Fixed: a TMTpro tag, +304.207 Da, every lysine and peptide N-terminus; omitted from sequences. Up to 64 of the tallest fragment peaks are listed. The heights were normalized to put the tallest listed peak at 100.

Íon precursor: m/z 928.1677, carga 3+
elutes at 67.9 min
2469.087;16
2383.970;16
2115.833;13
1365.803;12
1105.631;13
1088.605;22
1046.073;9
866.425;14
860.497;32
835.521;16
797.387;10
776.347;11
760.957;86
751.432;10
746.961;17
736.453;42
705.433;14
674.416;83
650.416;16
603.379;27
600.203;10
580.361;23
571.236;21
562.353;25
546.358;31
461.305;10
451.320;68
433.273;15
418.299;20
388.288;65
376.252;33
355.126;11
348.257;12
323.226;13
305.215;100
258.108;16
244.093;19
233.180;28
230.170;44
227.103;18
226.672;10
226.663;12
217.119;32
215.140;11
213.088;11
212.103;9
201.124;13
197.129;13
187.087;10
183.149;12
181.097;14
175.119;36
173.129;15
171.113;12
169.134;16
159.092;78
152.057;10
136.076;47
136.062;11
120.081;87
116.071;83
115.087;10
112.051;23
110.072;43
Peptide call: AGLGAWVEKPTEQDQFSLTP
Estimated probability: 99%
Modified residues: only the fixed ones
Calculated monoisotopic mass: 2781.4834 Da
Backbone bonds with an ion: 11 of 19
Protein: Double-stranded RNA-specific editase 1 (ADARB1, P78563)
Position in protein: 722-741
Organism: Homo sapiens
Precursor neutral mass: 2781.481 Da
Ions assigned:
| m/z | ion |
|---|---|
| 305.215 | cleaved tag |
| 120.081 | imm F |
| 760.957 | b9++ |
| 116.071 | y1 |
| 674.416 | b5 |
| 159.092 | imm W |
| 376.252 | b1 |
| 217.119 | y2 |
| 860.497 | b6 |
| 546.358 | b3 |
| 603.379 | b4 |
| 1088.605 | b8 |
| 571.236 | int. PTEQD |
| 433.273 | b2 |
| 348.257 | a1 |
| 1046.073 | b14++ |

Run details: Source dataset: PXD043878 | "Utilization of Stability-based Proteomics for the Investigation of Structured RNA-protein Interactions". Sample organism: Homo sapiens. Experimental condition: strain: LNCaP; material: nuclear lysate. Protein digestion was performed with trypsin. Data were collected with HCD fragmentation on Orbitrap Exploris 480.